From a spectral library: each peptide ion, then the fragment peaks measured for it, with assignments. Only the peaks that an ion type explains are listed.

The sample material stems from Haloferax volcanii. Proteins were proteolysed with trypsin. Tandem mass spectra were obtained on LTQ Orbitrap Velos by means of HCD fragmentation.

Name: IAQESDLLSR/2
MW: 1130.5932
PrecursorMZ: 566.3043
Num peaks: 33
101.071 30 immonium Q
157.133 40 a2
158.092 4 y1-NH3
175.119 38 y1
185.128 22 b2
200.103 18 internal AQ
201.124 3 internal LS
203.066 2 internal SD
230.113 6 internal QE-CO
240.097 6 internal QE-H2O
245.125 11 y2-NH3
258.110 6 internal QE
262.151 33 y2
313.188 4 b3
316.150 12 internal SDL
329.144 3 internal AQE
332.109 6 internal ESD
358.207 7 y3-NH3
375.235 30 y3
429.234 4 internal SDLL
460.168 3 internal QESD
465.238 33 y8-H2O^2
488.319 75 y4
603.346 23 y5
672.374 5 y6-H2O
690.379 88 y6
801.413 15 y7-H2O
819.420 100 y7
929.467 16 y8-H2O
930.452 43 y8-NH3
947.479 53 y8
1001.490 6 y9-NH3
1018.514 77 y9
Match probability: 99%

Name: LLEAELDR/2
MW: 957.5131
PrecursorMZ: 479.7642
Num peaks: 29
102.055 5 immonium E
112.087 3 immonium R-NH3
157.108 1 y1-H2O
158.092 6 y1-NH3
173.092 5 internal EA-CO
175.119 44 y1
199.181 65 a2
201.087 10 internal EA
215.139 10 internal LE-CO
225.124 2 internal LE-H2O
227.175 13 b2
229.118 4 internal LD
243.134 9 internal LE
273.119 12 y2-NH3
290.146 8 y2
312.119 5 internal EAE-H2O
314.172 4 internal LEA
330.130 11 internal EAE
386.204 8 y3-NH3
403.230 18 y3
429.198 1 internal AELD
514.261 4 y4-H2O
532.272 12 y4
586.284 2 y5-NH3
603.310 54 y5
714.341 20 y6-H2O
715.329 2 y6-NH3
732.352 100 y6
845.436 29 y7
Match probability: 99%